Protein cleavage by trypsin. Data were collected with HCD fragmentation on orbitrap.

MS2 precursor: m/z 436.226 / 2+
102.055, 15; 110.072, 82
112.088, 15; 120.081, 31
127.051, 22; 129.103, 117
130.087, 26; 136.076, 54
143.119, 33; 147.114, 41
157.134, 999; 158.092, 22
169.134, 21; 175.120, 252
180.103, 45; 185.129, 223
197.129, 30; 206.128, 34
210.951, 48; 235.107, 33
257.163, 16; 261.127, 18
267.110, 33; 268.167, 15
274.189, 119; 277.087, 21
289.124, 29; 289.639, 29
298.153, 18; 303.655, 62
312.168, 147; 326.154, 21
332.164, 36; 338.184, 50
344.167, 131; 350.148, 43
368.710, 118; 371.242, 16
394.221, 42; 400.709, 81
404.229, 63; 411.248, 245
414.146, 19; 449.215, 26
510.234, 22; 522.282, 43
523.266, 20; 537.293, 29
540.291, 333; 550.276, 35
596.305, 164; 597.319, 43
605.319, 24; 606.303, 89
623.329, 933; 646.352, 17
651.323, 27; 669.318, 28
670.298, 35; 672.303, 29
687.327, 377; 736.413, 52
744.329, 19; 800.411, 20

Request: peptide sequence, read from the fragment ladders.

The 2+ precursor ion, m/z 436.226, has neutral mass 870.437 Da.

y series, C-terminal residue first, counted from water plus a proton (19.018):
y1 175.120: +156.102 = R
y2 274.189: +99.069 = V
y3 411.248: +137.059 = H
y4 540.291: +129.043 = E
y5 687.327: +147.036 = M(+15.99)
y6 800.411: +113.084 = L/I
Delta (MH+ - last y): 71.03 = A

b series (read from the N-terminus; start 1.007, a proton):
b2 185.129: +184.122 = a mass that would fit A + L/I
b3 332.164: +147.035 = M(+15.99)

matched_peptide = AIM(ox)EHVR; calculated_mass = 870.438 Da. The mass differences alone cannot distinguish L from I.

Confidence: 99%
Peaks accounted for: y_1 = 175.120, y_2 = 274.189, y_3 = 411.248, y_4 = 540.291, y_5 = 687.327, y_5^2 = 344.167, y_6 = 800.411, y_6^2 = 400.709, b_2 = 185.129, b_3 = 332.164, y_1-17 = 158.092, y_2-17 = 257.163, y_3-17 = 394.221, y_4-18 = 522.282, y_4-17 = 523.266, y_5-64 = 623.329, y_5-18 = 669.318, y_5-17 = 670.298, y_5-64^2 = 312.168, y_6-64 = 736.413, y_6-64^2 = 368.710, b_3-64 = 268.167, a_2 = 157.134, precursor-64^2 = 404.229, int IM(ox) = 261.127, int EH = 267.110, int M(ox)E = 277.087, int M(ox)EH = 414.146, Imm-E = 102.055, Imm-H = 110.072, Imm-R-17 = 112.088